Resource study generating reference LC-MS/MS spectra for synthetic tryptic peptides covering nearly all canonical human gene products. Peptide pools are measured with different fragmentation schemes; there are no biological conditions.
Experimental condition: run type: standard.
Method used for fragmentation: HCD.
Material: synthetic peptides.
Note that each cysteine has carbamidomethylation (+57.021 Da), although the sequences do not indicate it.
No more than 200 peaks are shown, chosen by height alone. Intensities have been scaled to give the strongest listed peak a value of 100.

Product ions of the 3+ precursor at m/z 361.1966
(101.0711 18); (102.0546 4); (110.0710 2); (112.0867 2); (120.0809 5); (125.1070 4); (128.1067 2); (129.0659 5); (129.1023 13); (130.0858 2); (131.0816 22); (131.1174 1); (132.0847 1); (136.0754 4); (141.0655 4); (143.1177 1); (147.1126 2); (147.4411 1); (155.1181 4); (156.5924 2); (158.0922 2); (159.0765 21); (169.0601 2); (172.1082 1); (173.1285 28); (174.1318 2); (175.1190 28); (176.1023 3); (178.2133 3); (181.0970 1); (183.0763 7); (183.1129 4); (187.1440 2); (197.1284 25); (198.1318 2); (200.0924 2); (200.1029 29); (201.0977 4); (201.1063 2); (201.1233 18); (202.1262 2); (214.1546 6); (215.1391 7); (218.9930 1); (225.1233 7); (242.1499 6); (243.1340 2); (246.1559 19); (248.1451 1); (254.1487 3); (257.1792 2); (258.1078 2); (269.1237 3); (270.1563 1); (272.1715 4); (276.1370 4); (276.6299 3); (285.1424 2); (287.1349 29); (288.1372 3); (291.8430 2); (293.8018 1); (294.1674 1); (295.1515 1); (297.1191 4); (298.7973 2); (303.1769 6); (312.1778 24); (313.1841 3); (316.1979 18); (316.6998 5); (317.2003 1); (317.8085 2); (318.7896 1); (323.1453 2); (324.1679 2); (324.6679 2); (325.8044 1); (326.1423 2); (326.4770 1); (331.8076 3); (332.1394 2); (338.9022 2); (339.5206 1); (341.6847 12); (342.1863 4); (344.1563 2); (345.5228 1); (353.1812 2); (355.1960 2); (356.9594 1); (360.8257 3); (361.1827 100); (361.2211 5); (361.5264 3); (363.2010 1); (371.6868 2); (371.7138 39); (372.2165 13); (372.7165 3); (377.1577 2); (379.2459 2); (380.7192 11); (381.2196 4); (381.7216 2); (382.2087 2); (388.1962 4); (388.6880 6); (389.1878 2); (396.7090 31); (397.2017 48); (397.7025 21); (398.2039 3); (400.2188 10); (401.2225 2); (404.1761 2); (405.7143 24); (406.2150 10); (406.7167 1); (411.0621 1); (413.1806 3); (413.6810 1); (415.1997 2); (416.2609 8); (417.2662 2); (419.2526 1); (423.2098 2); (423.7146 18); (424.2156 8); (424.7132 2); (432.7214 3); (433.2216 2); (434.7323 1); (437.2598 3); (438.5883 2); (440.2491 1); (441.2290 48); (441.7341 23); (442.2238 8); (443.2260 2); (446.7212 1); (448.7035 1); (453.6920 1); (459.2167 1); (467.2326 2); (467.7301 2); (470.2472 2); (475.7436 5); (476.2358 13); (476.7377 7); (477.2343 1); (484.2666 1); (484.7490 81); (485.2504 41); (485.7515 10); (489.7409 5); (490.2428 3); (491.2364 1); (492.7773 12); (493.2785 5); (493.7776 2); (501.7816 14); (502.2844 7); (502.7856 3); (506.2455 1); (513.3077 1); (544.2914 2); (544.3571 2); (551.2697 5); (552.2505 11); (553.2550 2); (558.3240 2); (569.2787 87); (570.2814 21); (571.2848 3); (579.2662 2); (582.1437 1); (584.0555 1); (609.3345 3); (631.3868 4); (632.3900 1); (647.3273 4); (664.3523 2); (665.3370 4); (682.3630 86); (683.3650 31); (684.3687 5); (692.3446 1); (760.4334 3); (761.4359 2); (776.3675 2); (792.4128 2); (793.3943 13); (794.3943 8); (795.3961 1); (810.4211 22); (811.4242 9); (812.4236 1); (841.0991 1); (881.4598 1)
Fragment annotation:
101.0711 immonium Q
102.0546 immonium E
110.0710 immonium H
112.0867 immonium R-NH3
131.0816 internal-SA-CO
132.0847 internal-SA-CO M+1
141.0655 internal-SA-H2O
156.5924 y2^2
158.0922 y1-NH3
159.0765 internal-SA
172.1082 internal-AQ-CO
173.1285 a2
174.1318 a2 M+1
175.1190 y1
183.1129 b2-H2O
200.1029 internal-AQ
201.1063 internal-AQ M+1
201.1233 b2
202.1262 b2 M+1
214.1546 internal-QI-CO
242.1499 internal-QI
254.1487 b3-H2O
258.1078 internal-QE
269.1237 internal-SAQ-H2O
276.1370 y4-H2O^2
276.6299 y4-NH3^2
285.1424 y4^2
287.1349 internal-SAQ
288.1372 internal-SAQ M+1
294.1674 y2-H2O
295.1515 y2-NH3
312.1778 y2
313.1841 internal-AQI
341.6847 y5^2
342.1863 y5^2 M+1
355.1960 precursor-H2O^3
382.2087 b4-H2O
396.7090 y6-H2O^2
397.2017 y6-NH3^2
397.7025 y6-NH3^2 M+1
398.2039 y6-NH3^2 M+2
400.2188 b4
401.2225 b4 M+1
405.7143 y6^2
406.2150 y6^2 M+1
406.7167 y6^2 M+2
423.2098 y3-H2O
432.7214 y7-NH3^2
433.2216 y7-NH3^2 M+1
475.7436 y8-H2O^2
476.2358 y8-NH3^2
476.7377 y8-NH3^2 M+1
484.7490 y8^2
485.2504 y8^2 M+1
485.7515 y8^2 M+2
513.3077 b5
551.2697 y4-H2O
552.2505 y4-NH3
553.2550 y4-NH3 M+1
569.2787 y4
570.2814 y4 M+1
571.2848 y4 M+2
664.3523 y5-H2O
665.3370 y5-NH3
682.3630 y5
683.3650 y5 M+1
684.3687 y5 M+2
792.4128 y6-H2O
793.3943 y6-NH3
794.3943 y6-NH3 M+1
795.3961 y6-NH3 M+2
810.4211 y6
811.4242 y6 M+1
812.4236 y6 M+2
881.4598 y7
Best candidate: LSAQIQEHR
Confidence: confident, 99%
Modified residues: none | Elemental formula: C45H76N16O15 | Calculated monoisotopic mass: 1080.5676 Da | Precursor error: +0.3 ppm | Share of listed intensity explained: 59% | Observed mass: 1080.568 Da | Stretches of unproven order: Q6-E7